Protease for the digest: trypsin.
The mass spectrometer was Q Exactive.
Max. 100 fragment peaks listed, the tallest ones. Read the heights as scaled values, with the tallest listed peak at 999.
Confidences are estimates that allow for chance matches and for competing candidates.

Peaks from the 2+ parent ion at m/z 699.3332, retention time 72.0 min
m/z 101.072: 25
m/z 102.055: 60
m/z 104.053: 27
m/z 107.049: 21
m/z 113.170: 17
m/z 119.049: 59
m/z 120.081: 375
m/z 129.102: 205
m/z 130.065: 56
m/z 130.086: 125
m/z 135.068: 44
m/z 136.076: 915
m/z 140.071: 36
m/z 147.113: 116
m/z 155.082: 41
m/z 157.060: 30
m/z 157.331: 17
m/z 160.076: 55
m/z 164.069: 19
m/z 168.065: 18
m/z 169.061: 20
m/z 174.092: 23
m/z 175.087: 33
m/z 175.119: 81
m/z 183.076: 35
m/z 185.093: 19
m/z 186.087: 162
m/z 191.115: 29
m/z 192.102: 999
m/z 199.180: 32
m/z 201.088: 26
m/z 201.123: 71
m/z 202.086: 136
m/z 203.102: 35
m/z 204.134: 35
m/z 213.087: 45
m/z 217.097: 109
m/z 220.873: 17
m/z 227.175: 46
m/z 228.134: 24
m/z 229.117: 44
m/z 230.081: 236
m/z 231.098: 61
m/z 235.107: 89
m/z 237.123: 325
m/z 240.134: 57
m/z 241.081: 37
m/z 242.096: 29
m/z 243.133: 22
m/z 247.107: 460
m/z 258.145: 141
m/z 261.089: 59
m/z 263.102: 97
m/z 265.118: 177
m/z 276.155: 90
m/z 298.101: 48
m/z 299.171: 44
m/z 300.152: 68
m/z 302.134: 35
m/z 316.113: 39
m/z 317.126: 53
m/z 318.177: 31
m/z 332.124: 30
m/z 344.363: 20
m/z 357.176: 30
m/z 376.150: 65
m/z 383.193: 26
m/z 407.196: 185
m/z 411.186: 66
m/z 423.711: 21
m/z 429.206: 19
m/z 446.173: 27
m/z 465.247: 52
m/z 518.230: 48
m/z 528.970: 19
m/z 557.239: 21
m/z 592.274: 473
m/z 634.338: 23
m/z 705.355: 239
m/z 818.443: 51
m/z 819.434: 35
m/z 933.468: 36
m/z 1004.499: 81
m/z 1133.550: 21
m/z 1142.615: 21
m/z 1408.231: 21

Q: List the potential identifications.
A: YTEADLLGQMEK (secure)

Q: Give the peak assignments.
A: 101.07: imm. Q | 102.06: imm. E | 104.05: imm. M | 129.10: y1-H2O | 130.09: y1-NH3 | 136.08: imm. Y | 147.11: y1 | 183.08: internal EA-H2O | 186.09: internal GQ | 199.18: internal LL-CO | 201.09: internal EA | 201.12: internal DL-CO | 203.10: internal TE-CO | 213.09: internal TE-H2O | 227.18: internal LL | 229.12: internal DL | 231.10: internal TE | 237.12: a2 | 247.11: b2-H2O | 258.15: y2-H2O | 261.09: internal ME | 265.12: b2 | 276.16: y2 | 298.10: internal EAD-H2O | 299.17: internal LGQ | 300.15: internal ADL | 302.13: internal TEA | 316.11: internal EAD | 317.13: internal GQM | 376.15: b3-H2O | 407.20: y3 | 518.23: y4-NH3 | 592.27: y5 | 705.36: y6 | 818.44: y7 | 933.47: y8 | 1004.50: y9 | 1133.55: y10

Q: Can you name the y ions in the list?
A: y1, y2, y3, y5, y6, y7, y8, y9 and y10.

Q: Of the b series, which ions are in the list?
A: b2.

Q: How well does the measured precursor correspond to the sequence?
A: Error in ppm: -1.8 (calculated m/z 699.3345).

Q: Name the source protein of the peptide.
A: DNA topoisomerase (ShirakiTB12_21850, A0AAX6BJ25), residues 466 to 477 (not unique: other genes encoding it, 4).